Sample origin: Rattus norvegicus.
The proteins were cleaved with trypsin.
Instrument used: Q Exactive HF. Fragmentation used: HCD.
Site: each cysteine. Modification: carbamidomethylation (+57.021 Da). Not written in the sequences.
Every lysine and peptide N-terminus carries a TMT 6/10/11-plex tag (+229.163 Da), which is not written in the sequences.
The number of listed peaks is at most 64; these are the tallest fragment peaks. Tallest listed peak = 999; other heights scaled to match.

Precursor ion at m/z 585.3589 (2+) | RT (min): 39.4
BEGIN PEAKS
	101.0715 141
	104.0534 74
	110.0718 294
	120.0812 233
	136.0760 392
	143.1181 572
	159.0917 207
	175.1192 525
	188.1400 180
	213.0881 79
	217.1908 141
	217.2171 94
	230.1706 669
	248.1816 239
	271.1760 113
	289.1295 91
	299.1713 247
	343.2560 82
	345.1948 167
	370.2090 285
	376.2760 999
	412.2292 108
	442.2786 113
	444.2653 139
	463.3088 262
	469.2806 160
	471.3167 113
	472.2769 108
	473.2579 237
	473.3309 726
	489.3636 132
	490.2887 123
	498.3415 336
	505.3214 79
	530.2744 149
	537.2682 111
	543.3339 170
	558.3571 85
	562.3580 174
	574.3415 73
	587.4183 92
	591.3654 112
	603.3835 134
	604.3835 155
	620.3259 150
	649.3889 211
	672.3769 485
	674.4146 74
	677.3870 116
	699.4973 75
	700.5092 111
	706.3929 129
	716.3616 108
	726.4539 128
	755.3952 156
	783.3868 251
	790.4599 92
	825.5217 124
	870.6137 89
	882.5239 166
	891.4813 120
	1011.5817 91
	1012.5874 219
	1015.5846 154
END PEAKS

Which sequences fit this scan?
{"DVVEPLLR": "99%"}

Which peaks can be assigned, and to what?
175.1192 y1
230.1706 cleaved tag
271.1760 y2-NH3
345.1948 b1
444.2653 b2
498.3415 y4
543.3339 b3
672.3769 b4
726.4539 y6
825.5217 y7
882.5239 b6